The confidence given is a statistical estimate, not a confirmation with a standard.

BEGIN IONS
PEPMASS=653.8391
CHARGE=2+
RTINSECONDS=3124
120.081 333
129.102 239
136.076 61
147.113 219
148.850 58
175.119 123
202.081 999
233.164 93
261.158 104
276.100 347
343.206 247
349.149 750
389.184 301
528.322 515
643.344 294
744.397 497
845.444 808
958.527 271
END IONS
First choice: SNFLTTN(+0.98)GKPAR (prob. 0.99)
Modifications: deamidation on N7 | Calculated monoisotopic mass: 1305.6677 Da | Precursor mass error: -3.1 ppm | Share of listed intensity explained: 80% | Bonds covered: 8 of 11 | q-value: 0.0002 | Source protein: Alpha-1,2-mannosyltransferase MNN2 (MNN2, P38069) | Protein's organism: Saccharomyces cerevisiae | Measured neutral mass: 1305.664 Da | Residues whose order the peaks leave open: S1-N2, G8-K9, P10-A11
Peak identities: 120.081 immonium F, 175.119 y1+, 202.081 b2+, 233.164 int FL-CO, 261.158 int FL, 343.206 y3+, 349.149 b3+, 528.322 y5+, 643.344 y6+, 744.397 y7+, 845.444 y8+, 958.527 y9+

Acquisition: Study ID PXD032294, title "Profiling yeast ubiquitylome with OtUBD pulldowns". The biological source of the sample is Saccharomyces cerevisiae. Sample details: material: whole cell lysate, affinity pulldown eluate; medium: YPD; time: mid-exponential phase. Digestion was done with trypsin. Instrument used: Q Exactive.